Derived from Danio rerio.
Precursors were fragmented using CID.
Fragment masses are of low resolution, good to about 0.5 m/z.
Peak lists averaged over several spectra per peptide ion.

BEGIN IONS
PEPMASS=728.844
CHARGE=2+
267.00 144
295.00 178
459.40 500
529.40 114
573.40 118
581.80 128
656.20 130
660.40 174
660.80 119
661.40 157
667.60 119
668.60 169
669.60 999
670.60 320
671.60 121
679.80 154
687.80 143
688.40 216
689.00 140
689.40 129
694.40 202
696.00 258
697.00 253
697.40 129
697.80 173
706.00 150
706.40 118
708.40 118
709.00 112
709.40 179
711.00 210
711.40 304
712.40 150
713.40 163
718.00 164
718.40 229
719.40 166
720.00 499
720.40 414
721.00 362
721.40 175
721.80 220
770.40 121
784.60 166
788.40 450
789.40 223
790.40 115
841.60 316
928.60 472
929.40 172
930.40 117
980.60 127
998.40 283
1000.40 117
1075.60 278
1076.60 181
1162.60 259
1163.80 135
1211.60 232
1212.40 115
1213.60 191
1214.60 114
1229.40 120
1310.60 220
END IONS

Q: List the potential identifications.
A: M[+15.9949]FSM[+15.9949]SGDPINVVK (0.99)

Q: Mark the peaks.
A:
* 459.40 = y4
* 529.40 = b4 or y10-H2O++
* 669.60 = y6
* 670.60 = y6 M+1
* 720.00 = parent-H2O++
* 770.40 = b7-H2O
* 784.60 = y7
* 788.40 = b7
* 789.40 = b7 M+1
* 841.60 = y8
* 928.60 = y9
* 929.40 = y9 M+1
* 998.40 = b9
* 1075.60 = y10
* 1076.60 = y10 M+1
* 1162.60 = y11
* 1211.60 = b11
* 1212.40 = b11 M+1
* 1310.60 = b12

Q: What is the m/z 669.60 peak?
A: The peak at m/z 669.60 is the ion y6, which here means the last 6 residues (PINVVK), charge 1+.

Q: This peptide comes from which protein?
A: Microsomal triglyceride transfer protein large subunit (mttp, A0A0R4IVV0), residues 715 to 727.